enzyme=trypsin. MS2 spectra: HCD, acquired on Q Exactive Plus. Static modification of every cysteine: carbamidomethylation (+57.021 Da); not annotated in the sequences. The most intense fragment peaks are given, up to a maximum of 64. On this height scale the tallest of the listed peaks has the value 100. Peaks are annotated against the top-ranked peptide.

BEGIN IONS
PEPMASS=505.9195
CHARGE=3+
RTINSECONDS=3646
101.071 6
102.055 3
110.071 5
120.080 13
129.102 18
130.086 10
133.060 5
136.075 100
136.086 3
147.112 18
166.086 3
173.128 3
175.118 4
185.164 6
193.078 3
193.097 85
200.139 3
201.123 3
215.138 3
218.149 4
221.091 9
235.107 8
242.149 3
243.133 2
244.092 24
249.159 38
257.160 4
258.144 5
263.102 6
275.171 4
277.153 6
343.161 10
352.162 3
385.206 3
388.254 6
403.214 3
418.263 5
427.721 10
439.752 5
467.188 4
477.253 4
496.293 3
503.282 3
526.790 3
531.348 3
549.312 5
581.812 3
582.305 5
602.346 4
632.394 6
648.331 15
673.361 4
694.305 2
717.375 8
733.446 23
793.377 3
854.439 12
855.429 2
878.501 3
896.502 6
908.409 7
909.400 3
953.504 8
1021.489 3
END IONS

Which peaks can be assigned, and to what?
147.11 [y1], 275.17 [y2], 388.25 [y3], 503.28 [y4], 602.35 [y5], 717.38 [y6], 854.44 [y7], 427.72 [y7++], 953.50 [y8], 477.25 [y8++], 526.79 [y9++], 648.33 [y11++], 221.09 [b2], 129.10 [y1-H2O], 130.09 [y1-NH3], 257.16 [y2-H2O], 258.14 [y2-NH3], 581.81 [y10-H2O++], 582.31 [y10-NH3++], 193.10 [a2], 242.15 [int(LQ)], 244.09 [int(DQ)], 343.16 [int(DQV)], 352.16 [int(VHD)], 467.19 [int(HDVD)], 101.07 [Q immonium], 110.07 [H immonium], 136.08 [Y immonium]

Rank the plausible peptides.
GYDQVVHDVDLQK (secure)
Probable second peptide in the scan: LYTTISIAK (2+), giving 218.15 [y2], 277.15 [b2], 418.26 [y4], 531.35 [y5], 632.39 [y6], 733.45 [y7], 896.50 [y8]